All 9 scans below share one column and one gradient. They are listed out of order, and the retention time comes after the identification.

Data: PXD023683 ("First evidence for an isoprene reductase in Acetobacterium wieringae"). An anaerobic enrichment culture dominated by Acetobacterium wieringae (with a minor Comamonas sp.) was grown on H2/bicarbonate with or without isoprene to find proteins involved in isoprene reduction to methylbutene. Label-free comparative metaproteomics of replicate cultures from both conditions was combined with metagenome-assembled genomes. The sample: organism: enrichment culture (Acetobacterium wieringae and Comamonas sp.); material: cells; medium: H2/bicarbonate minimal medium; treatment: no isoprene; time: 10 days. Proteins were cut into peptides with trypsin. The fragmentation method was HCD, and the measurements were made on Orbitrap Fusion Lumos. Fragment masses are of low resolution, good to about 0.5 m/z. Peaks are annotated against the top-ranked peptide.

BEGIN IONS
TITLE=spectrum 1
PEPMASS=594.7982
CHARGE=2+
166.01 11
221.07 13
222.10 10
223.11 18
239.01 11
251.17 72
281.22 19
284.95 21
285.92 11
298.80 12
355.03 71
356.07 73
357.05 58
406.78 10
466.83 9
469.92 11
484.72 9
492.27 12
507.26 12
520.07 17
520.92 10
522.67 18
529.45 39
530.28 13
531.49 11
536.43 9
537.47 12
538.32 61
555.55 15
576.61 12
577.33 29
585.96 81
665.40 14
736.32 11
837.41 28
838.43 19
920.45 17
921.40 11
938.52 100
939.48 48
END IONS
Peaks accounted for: 536.43 -> y4, 665.40 -> y5, 736.32 -> y6, 837.41 -> y7, 938.52 -> y8, 469.92 -> y8²⁺, 538.32 -> y9²⁺, 251.17 -> b2, 920.45 -> y8-H2O, 529.45 -> y9-H2O²⁺, 223.11 -> a2, 585.96 -> parent-H2O²⁺, 838.43 -> y7 M+1, 921.40 -> y8-H2O M+1, 939.48 -> y8 M+1
Ranked matches:
1. LHTTAESHHR (99%)
RT: 17.7 min

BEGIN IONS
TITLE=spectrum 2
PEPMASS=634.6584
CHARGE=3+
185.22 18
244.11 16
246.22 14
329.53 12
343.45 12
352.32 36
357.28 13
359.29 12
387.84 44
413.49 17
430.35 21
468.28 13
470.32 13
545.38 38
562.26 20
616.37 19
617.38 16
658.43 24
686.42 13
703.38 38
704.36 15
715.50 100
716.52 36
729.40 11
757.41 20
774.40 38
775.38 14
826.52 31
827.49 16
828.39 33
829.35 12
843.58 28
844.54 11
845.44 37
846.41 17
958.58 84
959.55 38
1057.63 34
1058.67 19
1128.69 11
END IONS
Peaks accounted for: 246.22 -> y2, 359.29 -> y3, 430.35 -> y4, 545.38 -> y5, 658.43 -> y6, 715.50 -> y7, 843.58 -> y8, 958.58 -> y9, 1057.63 -> y10, 1128.69 -> y11, 703.38 -> b6, 352.32 -> b6²⁺, 774.40 -> b7, 387.84 -> b7²⁺, 826.52 -> y8-NH3, 686.42 -> b6-NH3, 757.41 -> b7-NH3, 185.22 -> a2, 845.44 -> b8 or y16²⁺, 704.36 -> b6 M+1, 716.52 -> y7 M+1, 775.38 -> b7 M+1, 827.49 -> y8-NH3 M+1, 844.54 -> y8 M+1, 959.55 -> y9 M+1, 1058.67 -> y10 M+1
Ranked matches:
1. IVDM(+15.99)NNAAVDQGIDALVK (99%)
RT: 35.4 min

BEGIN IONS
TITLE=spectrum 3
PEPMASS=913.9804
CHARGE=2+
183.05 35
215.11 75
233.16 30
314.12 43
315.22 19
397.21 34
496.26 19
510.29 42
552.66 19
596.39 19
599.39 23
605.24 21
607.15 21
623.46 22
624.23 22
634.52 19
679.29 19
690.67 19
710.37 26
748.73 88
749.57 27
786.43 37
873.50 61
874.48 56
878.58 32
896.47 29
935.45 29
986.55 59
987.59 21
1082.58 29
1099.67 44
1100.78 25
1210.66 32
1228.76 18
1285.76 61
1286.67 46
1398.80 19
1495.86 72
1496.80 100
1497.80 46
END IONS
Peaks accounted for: 496.26 -> y4, 873.50 -> y7, 986.55 -> y8, 1099.67 -> y9, 1228.76 -> y10, 1285.76 -> y11, 1398.80 -> y12, 1495.86 -> y13, 748.73 -> y13²⁺, 233.16 -> b2, 599.39 -> b6, 1082.58 -> y9-NH3, 634.52 -> y11-H2O²⁺, 215.11 -> b2-H2O, 314.12 -> b3-H2O, 710.37 -> b7-H2O or y6, 987.59 -> y8 M+1, 1100.78 -> y9 M+1, 1286.67 -> y11 M+1
Ranked matches:
1. MTVPLGELIYITDAYK (99%)
RT: 44.5 min

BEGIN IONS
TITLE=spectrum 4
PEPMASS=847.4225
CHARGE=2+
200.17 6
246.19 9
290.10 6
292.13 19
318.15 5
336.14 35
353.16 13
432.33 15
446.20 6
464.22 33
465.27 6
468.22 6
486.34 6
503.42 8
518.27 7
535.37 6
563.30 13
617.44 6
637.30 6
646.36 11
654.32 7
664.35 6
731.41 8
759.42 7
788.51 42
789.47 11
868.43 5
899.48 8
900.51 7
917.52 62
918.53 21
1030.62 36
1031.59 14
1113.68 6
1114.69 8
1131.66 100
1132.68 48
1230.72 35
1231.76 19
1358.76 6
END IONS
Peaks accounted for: 246.19 -> y2, 432.33 -> y4, 503.42 -> y5, 617.44 -> y6, 731.41 -> y7, 788.51 -> y8, 917.52 -> y9, 1030.62 -> y10, 1131.66 -> y11, 1230.72 -> y12, 1358.76 -> y13, 336.14 -> b3, 464.22 -> b4, 563.30 -> b5, 664.35 -> b6, 486.34 -> y5-NH3, 899.48 -> y9-H2O, 1113.68 -> y11-H2O, 1114.69 -> y11-NH3, 318.15 -> b3-H2O, 446.20 -> b4-H2O, 646.36 -> b6-H2O, 759.42 -> b7-H2O, 535.37 -> a5, 465.27 -> b4 M+1, 789.47 -> y8 M+1, 918.53 -> y9 M+1, 1031.59 -> y10 M+1, 1132.68 -> y11 M+1, 1231.76 -> y12 M+1
Ranked matches:
1. DGYQVTIEGNNASVVK (99%)
RT: 30.7 min

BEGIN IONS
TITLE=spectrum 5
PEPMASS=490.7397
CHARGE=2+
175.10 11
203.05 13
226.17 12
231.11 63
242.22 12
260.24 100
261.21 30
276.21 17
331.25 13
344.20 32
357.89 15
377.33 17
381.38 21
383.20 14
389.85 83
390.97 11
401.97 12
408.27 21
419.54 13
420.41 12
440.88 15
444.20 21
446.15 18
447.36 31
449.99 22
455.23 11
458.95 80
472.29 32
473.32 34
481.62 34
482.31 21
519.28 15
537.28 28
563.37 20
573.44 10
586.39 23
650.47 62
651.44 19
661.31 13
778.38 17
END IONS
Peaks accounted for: 408.27 -> y3, 537.28 -> y4, 650.47 -> y5, 778.38 -> y6, 389.85 -> y6²⁺, 447.36 -> y7²⁺, 203.05 -> b2, 331.25 -> b3, 444.20 -> b4, 573.44 -> b5, 519.28 -> y4-H2O, 175.10 -> a2, 481.62 -> parent-H2O²⁺, 651.44 -> y5 M+1
Ranked matches:
1. SDKLEM(+15.99)NK (99%)
RT: 19.0 min

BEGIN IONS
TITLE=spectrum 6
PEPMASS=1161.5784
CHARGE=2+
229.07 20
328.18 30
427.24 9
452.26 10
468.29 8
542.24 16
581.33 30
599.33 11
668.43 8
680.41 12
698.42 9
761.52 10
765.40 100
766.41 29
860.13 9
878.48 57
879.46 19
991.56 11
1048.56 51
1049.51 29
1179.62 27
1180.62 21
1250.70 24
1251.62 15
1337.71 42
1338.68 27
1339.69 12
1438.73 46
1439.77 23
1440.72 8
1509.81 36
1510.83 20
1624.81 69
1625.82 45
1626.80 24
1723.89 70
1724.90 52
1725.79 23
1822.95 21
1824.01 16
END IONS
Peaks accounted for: 452.26 -> y3, 581.33 -> y4, 668.43 -> y5, 765.40 -> y6, 878.48 -> y7, 991.56 -> y8, 1048.56 -> y9, 1179.62 -> y10, 1250.70 -> y11, 1337.71 -> y12, 1438.73 -> y13, 1509.81 -> y14, 1624.81 -> y15, 1723.89 -> y16, 1822.95 -> y17, 599.33 -> b6, 698.42 -> b7, 680.41 -> b7-H2O, 766.41 -> y6 M+1, 879.46 -> y7 M+1, 1049.51 -> y9 M+1, 1180.62 -> y10 M+1, 1251.62 -> y11 M+1, 1338.68 -> y12 M+1, 1439.77 -> y13 M+1, 1510.83 -> y14 M+1, 1625.82 -> y15 M+1, 1724.90 -> y16 M+1, 1824.01 -> y17 M+1
Ranked matches:
1. LGTPMVVDATSAMGILPSENYR (99%)
RT: 39.8 min

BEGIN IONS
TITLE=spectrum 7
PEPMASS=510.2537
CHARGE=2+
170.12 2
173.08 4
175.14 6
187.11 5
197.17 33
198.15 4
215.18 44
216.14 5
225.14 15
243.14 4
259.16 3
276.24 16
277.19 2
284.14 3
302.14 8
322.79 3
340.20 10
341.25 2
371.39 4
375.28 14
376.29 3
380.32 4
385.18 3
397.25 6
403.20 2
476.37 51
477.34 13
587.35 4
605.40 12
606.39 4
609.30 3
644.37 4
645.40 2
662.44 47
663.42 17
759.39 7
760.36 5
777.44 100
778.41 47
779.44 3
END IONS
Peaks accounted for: 175.14 -> y1, 276.24 -> y2, 375.28 -> y3, 476.37 -> y4, 605.40 -> y5, 662.44 -> y6, 777.44 -> y7, 243.14 -> b2, 259.16 -> y2-NH3, 587.35 -> y5-H2O, 644.37 -> y6-H2O, 759.39 -> y7-H2O, 225.14 -> b2-H2O, 340.20 -> b3-H2O, 397.25 -> b4-H2O, 215.18 -> a2, 376.29 -> y3 M+1, 477.34 -> y4 M+1, 606.39 -> y5 M+1, 663.42 -> y6 M+1, 778.41 -> y7 M+1
Ranked matches:
1. EIDGETVTR (99%)
RT: 23.9 min

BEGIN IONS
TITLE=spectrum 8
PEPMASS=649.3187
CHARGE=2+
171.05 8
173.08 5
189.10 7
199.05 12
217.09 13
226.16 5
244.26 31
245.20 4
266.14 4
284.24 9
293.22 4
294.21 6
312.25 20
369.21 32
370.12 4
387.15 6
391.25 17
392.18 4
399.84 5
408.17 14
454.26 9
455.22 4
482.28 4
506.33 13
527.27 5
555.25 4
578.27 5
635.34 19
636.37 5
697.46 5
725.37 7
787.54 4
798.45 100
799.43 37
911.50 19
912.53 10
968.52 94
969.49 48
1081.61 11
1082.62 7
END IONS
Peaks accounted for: 244.26 -> y2, 391.25 -> y3, 506.33 -> y4, 635.34 -> y5, 798.45 -> y6, 399.84 -> y6²⁺, 911.50 -> y7, 968.52 -> y8, 1081.61 -> y9, 217.09 -> b2, 387.15 -> b4, 226.16 -> y2-H2O, 199.05 -> b2-H2O, 312.25 -> b3-H2O, 369.21 -> b4-H2O, 482.28 -> b5-H2O, 189.10 -> a2, 370.12 -> b4-H2O M+1, 392.18 -> y3 M+1, 636.37 -> y5 M+1, 799.43 -> y6 M+1, 912.53 -> y7 M+1, 969.49 -> y8 M+1, 1082.62 -> y9 M+1
Ranked matches:
1. ESIGIYEDFPK (99%)
RT: 34.7 min

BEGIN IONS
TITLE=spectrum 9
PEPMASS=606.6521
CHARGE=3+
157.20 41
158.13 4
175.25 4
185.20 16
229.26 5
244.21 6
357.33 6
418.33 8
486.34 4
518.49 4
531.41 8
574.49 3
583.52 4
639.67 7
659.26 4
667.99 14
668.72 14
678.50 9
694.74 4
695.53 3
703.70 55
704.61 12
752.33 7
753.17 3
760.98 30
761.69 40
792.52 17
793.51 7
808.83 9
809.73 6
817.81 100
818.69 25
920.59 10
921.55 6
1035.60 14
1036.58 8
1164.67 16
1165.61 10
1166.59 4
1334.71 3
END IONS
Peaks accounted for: 175.25 -> y1, 418.33 -> y3, 531.41 -> y4, 678.50 -> y5, 792.52 -> y6, 920.59 -> y7, 1035.60 -> y8, 518.49 -> y8²⁺, 1164.67 -> y9, 639.67 -> y10²⁺, 1334.71 -> y11, 667.99 -> y11²⁺, 703.70 -> y12²⁺, 760.98 -> y13²⁺, 817.81 -> y14²⁺, 185.20 -> b2, 157.20 -> a2 or y1-H2O, 808.83 -> y14-H2O²⁺ or y14-NH3²⁺, 793.51 -> y6 M+1, 921.55 -> y7 M+1, 1036.58 -> y8 M+1, 1165.61 -> y9 M+1
Ranked matches:
1. AILDAGLEDKNFINER (99%)
RT: 33.6 min